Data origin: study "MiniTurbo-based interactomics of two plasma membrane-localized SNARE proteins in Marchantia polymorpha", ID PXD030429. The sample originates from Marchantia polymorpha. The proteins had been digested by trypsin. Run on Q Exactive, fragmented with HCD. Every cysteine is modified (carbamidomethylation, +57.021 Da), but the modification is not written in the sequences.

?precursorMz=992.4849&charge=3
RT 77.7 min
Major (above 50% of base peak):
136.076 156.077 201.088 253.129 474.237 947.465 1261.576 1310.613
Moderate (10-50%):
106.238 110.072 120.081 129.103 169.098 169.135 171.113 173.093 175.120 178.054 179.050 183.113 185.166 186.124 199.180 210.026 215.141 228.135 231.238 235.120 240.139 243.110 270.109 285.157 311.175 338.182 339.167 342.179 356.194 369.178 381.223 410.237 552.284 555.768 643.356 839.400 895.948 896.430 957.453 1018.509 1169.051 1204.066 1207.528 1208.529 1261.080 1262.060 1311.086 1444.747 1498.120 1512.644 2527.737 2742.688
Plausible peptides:
  INGAVNADADMLITSGGVSMGDKDYVKPH: good, 90%
Chemical formula: C126H203N35O44S2; Monoisotopic mass: 2974.4165 Da; Mass error: +5.5 ppm; Explained intensity: 47%; Measured neutral mass: 2974.433 Da
Fragment ions: y1+ (156.077), y2+ (253.129), y3+ (381.223), y5+ (643.356), y16++ (839.400), y17++ (895.948), y23++ (1204.066), y24++ (1261.080), y25++ (1310.613), b2+ (228.135), b3+ (285.157), b4+ (356.194), y2-H2O+ (235.120), b4-H2O+ (338.182), b4-NH3+ (339.167), b6-NH3+ (552.284), int NGA (243.110), int NGAV (342.179), imm H (110.072), imm Y (136.076), y24++ M+1 (1261.576)